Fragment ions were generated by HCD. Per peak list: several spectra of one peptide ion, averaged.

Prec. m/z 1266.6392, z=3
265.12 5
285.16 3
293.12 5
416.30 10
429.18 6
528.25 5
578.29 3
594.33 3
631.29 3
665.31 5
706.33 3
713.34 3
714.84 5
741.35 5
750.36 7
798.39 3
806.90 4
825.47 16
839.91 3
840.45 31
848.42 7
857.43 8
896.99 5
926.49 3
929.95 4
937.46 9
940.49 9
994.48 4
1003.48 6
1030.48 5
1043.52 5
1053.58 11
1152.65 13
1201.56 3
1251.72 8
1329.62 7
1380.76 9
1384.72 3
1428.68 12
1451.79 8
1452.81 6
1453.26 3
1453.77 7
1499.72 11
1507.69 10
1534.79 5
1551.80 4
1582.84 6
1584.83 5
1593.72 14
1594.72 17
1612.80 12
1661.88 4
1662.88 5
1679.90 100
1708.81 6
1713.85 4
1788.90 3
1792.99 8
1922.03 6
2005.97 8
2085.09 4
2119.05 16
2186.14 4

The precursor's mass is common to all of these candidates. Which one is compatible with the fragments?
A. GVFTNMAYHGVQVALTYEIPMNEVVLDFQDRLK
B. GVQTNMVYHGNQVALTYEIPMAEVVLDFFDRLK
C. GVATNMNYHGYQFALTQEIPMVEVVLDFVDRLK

GVQTNMVYHGNQVALTYEIPMAEVVLDFFDRLK (B). Match counts for b and y ions: 1 for A, 36 for B and 3 for C.

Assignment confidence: 99%
Peak assignments: y3+ (416.30) | y6+ (825.47) | y7+ (940.49) | y8+ (1053.58) | y9+ (1152.65) | y10+ (1251.72) | y11+ (1380.76) | y12+ (1451.79) | y13+ (1582.84) | y14+ (1679.90) | y14++ (840.45) | y15+ (1792.99) | y15++ (896.99) | y16+ (1922.03) | y17+ (2085.09) | y18+ (2186.14) | y24++ (1384.72) | y25++ (1453.26) | y26++ (1534.79) | b3+ (285.16) | b6+ (631.29) | b9+ (1030.48) | b11+ (1201.56) | b12+ (1329.62) | b12++ (665.31) | b13+ (1428.68) | b13++ (714.84) | b14+ (1499.72) | b14++ (750.36) | b15+ (1612.80) | b15++ (806.90) | b16+ (1713.85) | b16++ (857.43) | b18+ (2005.97) | b18++ (1003.48) | b19+ (2119.05) | y14-H2O+ (1661.88) | y14-NH3+ (1662.88) | b7-NH3+ (713.34) | b13-NH3++ (706.33) | b14-H2O++ (741.35) | b15-NH3++ (798.39) | b16-H2O++ (848.42) | b17-H2O++ (929.95) | b18-H2O++ (994.48) | internal-TY (265.12) | internal-YE (293.12) | internal-PMAE (429.18) | internal-PMAEV (528.25) | y12+ isotope (1452.81) | y25++ isotope (1453.77)